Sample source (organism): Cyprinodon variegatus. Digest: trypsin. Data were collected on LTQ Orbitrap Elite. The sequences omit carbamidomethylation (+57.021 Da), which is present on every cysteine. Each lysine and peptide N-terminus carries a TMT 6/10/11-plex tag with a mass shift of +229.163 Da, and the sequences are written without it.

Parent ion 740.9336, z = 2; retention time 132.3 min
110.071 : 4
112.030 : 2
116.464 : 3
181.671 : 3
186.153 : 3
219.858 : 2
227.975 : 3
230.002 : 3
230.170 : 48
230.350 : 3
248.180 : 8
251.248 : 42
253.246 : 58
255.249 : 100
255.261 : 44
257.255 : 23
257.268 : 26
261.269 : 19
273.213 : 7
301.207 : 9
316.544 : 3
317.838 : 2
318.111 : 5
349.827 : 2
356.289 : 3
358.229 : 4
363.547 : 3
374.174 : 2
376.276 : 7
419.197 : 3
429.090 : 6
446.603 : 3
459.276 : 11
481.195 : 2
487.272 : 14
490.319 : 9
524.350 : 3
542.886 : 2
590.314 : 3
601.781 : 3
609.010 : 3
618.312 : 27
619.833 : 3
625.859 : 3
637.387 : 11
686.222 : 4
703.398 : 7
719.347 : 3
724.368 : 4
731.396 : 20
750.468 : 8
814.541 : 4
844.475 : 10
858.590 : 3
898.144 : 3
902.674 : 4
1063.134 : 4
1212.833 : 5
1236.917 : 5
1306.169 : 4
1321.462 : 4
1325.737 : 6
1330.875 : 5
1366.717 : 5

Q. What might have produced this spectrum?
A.
- AGEMLLFNK	very high, 99%

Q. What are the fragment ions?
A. 230.170 -> tag ion | 618.312 -> b4+ | 731.396 -> b5+ | 487.272 -> b3+ | 459.276 -> a3+ | 637.387 -> y3+ | 844.475 -> b6+ | 490.319 -> y2+ | 301.207 -> b1+ | 750.468 -> y4+ | 376.276 -> y1+ | 703.398 -> a5+ | 273.213 -> a1+ | 318.111 -> internal-GEM | 358.229 -> b2+ | 590.314 -> a4+ | 374.174 -> internal-EML

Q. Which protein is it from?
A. Enoyl-CoA delta isomerase 2 (A0A3Q2DEZ3), residues 299 to 307.

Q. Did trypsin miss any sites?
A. None.